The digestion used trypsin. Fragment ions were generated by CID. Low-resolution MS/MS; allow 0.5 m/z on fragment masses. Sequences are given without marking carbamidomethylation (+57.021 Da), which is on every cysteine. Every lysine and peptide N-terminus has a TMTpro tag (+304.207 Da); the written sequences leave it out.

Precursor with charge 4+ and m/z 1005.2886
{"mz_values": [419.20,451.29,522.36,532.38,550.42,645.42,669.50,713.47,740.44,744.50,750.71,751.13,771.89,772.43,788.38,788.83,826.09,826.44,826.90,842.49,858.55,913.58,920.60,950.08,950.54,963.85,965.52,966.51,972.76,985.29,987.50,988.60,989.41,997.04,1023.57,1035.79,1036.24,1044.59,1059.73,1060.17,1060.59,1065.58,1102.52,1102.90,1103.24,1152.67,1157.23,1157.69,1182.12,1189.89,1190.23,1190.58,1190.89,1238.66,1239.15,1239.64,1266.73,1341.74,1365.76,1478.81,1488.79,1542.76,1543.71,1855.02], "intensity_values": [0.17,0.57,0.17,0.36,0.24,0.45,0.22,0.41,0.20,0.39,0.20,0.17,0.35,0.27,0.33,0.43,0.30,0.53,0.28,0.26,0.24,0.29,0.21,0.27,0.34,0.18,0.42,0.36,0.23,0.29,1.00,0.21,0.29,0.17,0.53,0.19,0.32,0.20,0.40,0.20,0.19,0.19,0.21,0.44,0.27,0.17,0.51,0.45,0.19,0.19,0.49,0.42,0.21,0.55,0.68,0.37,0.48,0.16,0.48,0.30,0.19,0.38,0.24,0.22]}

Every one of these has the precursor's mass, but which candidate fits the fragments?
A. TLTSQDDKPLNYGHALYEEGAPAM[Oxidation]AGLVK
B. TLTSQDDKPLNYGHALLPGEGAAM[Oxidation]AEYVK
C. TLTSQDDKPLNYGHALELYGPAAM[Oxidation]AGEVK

Option B, TLTSQDDKPLNYGHALLPGEGAAM[Oxidation]AEYVK. b and y ions matched to peaks: 14 for A, 25 for B and 13 for C.

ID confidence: 0.98
Identified fragments: 451.29 = y1 | 532.38 = y2-H2O | 550.42 = y2 | 713.47 = y3 | 751.13 = b15+++ | 771.89 = y12++ | 788.83 = b16+++ | 826.44 = b17+++ | 842.49 = y4 | 858.55 = b18+++ | 913.58 = y5 | 920.60 = y15++ | 950.54 = b6 | 985.29 = y22+++ | 989.41 = y16++ | 1023.57 = y23+++ | 1036.24 = b24+++ | 1059.73 = b25+++ | 1065.58 = b7 | 1102.90 = b26+++ | 1157.23 = b27+++ | 1182.12 = b16++ | 1190.23 = b28+++ | 1239.15 = b17++ | 1542.76 = y12 | 1543.71 = y12 isotope